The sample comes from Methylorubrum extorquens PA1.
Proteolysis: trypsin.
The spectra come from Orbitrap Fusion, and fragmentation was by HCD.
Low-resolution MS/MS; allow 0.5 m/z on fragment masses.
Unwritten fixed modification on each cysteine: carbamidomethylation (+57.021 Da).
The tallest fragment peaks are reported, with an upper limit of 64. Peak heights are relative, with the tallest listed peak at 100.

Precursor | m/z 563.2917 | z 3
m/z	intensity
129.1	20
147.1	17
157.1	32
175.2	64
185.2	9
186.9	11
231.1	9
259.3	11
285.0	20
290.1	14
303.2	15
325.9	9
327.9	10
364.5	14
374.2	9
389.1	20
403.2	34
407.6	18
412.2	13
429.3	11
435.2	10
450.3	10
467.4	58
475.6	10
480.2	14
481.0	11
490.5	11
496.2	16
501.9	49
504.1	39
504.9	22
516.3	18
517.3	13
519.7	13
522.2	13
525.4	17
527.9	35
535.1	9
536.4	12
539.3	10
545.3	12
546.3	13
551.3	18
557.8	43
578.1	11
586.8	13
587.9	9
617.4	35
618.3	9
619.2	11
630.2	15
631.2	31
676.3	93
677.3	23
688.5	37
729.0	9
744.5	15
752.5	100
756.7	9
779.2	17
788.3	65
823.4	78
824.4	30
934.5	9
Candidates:
* LAKDRDDEQTILDR, probability 99%
Chemical formula: C69H118N22O27
Monoisotopic mass: 1686.8537 Da
Share of listed intensity explained: 39%
Bond coverage: 10 of 13
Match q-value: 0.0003
Protein: DNA-directed RNA polymerase subunit beta (rpoB, A9W8N8)
Protein positions: 963-976
Species: Methylorubrum extorquens
Precursor neutral mass: 1686.853 Da
Identified fragments:
752.5	y12++
788.3	y13++
175.2	y1
467.4	b12+++
501.9	y12+++
688.5	y11++
617.4	y5
403.2	y3
631.2	y10++
516.3	y4
407.6	b7++
290.1	y2
586.8	b10++
536.4	b9++
185.2	b2
618.3	y5 13C